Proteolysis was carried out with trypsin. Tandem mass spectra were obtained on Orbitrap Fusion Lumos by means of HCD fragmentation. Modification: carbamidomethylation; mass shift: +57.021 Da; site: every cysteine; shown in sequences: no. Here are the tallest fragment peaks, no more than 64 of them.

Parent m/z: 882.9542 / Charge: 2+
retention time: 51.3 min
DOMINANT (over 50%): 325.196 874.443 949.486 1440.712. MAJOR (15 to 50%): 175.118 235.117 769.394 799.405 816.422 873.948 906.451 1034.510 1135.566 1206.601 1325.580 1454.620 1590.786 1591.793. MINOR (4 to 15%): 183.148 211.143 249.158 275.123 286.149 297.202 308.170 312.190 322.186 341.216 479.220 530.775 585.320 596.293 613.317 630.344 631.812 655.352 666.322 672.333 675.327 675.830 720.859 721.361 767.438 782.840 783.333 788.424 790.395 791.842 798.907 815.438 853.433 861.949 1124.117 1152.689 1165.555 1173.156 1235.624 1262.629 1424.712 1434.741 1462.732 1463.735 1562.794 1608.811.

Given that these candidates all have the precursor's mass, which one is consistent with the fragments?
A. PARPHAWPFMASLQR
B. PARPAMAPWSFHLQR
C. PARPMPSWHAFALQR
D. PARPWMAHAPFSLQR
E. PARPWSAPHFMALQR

Option: A; peptide: PARPHAWPFMASLQR.

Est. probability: 0.99
Assigned peaks:
175.118	y1
235.117	int PH
286.149	y2-NH3
297.202	a3
308.170	b3-NH3
325.196	b3
530.775	b9²⁺
596.293	b10²⁺
613.317	b6-NH3
630.344	b6
631.812	b11²⁺
666.322	b12-H2O²⁺
672.333	y11²⁺
675.327	b12²⁺
675.830	b12²⁺+i
720.859	y12²⁺
721.361	y12²⁺+i
788.424	a7
790.395	y13-NH3²⁺
798.907	y13²⁺
799.405	y13²⁺+i
816.422	b7
873.948	prec-H2O²⁺
874.443	prec-NH3²⁺
949.486	y8
1135.566	y9
1206.601	y10
1434.741	a13
1440.712	y12
1462.732	b13
1463.735	b13+i
1562.794	a14
1590.786	b14
1591.793	b14+i